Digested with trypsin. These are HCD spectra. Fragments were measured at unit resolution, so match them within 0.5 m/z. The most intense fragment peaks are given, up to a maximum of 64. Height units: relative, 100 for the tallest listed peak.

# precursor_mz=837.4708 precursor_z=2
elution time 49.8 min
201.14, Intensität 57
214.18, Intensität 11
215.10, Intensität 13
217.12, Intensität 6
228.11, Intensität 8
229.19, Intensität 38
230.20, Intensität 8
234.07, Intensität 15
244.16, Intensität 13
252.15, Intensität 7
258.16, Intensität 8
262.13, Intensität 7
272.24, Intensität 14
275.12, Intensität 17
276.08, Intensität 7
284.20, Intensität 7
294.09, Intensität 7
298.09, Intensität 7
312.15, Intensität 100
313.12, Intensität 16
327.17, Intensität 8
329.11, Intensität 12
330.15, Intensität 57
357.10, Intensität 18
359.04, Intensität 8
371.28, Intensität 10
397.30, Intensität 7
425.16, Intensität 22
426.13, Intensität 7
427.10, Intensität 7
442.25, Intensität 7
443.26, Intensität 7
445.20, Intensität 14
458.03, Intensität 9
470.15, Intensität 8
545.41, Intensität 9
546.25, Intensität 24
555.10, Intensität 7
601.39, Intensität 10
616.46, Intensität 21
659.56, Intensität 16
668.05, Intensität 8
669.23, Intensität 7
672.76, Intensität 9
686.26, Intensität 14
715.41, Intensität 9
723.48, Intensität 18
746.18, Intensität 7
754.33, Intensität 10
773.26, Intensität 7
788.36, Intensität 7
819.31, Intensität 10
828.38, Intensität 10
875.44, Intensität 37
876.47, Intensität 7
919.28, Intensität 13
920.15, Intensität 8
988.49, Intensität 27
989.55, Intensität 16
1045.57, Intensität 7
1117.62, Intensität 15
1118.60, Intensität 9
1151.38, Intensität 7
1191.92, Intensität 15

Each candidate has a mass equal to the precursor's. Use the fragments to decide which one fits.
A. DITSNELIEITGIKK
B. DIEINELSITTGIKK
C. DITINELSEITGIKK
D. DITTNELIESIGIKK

DITINELSEITGIKK (C).

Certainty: confident
Assigned peaks:
  275.12 y2
  445.20 y4
  546.25 y5
  788.36 y7
  875.44 y8
  988.49 y9
  1117.62 y10
  616.46 y11^2+
  672.76 y12^2+
  723.48 y13^2+
  229.19 b2
  330.15 b3
  443.26 b4
  686.26 b6
  258.16 y2-17
  371.28 y3-17
  312.15 b3-18
  425.16 b4-18
  201.14 a2
  828.38 precursor-18^2+
  876.47 y8 M+1
  989.55 y9 M+1
  1118.60 y10 M+1